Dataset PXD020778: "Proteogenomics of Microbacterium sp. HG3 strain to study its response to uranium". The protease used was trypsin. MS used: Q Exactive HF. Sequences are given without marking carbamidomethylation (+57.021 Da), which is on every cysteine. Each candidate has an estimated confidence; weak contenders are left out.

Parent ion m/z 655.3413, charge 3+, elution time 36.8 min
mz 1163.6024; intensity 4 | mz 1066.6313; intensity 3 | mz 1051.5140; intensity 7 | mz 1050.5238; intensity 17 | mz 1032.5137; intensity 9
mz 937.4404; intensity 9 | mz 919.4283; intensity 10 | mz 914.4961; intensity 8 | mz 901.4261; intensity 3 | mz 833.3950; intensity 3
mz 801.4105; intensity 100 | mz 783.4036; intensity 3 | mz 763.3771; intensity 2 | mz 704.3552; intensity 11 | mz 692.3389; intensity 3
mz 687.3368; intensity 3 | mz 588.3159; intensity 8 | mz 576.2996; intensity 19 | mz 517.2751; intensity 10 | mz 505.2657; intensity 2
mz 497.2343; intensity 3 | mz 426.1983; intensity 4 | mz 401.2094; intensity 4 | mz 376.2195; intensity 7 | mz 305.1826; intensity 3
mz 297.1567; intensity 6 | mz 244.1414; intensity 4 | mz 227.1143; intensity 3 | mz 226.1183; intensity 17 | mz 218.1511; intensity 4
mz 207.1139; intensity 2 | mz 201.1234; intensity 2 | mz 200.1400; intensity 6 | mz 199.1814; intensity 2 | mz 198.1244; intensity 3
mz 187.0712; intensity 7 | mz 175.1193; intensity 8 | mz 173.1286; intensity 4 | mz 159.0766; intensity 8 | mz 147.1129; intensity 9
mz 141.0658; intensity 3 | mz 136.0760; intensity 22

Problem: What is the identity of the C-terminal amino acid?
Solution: Lysine, symbol K.

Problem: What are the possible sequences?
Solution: AKTGGNYASSLLPQAEASAK - very strong, 99%

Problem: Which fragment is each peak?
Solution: 136.0760 = imm(Y) | 141.0658 = int TG-H2O | 147.1129 = y1 | 159.0766 = int TG | 198.1244 = int PQ-CO | 200.1400 = b2 | 201.1234 = y2-NH3 | 218.1511 = y2 | 226.1183 = int PQ | 297.1567 = int PQA | 305.1826 = y3 | 376.2195 = y4 | 401.2094 = y8++ | 426.1983 = int PQAE | 497.2343 = int PQAEA | 505.2657 = y5 | 576.2996 = y6 | 687.3368 = y7-NH3 | 692.3389 = b7 | 704.3552 = y7 | 763.3771 = b8 | 783.4036 = y8-H2O | 801.4105 = y8 | 914.4961 = y9 | 919.4283 = b10-H2O | 937.4404 = b10 | 1032.5137 = b11-H2O | 1050.5238 = b11 | 1163.6024 = b12

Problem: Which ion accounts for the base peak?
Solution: m/z 801.4105 is y8: the last 8 residues (PQAEASAK), charge 1+.

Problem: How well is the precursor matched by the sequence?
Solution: The error is +0.5 ppm, given a calculated m/z of 655.3410.

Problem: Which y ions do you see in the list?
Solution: y1, y2, y3, y4, y5, y6, y7, y8 and y9.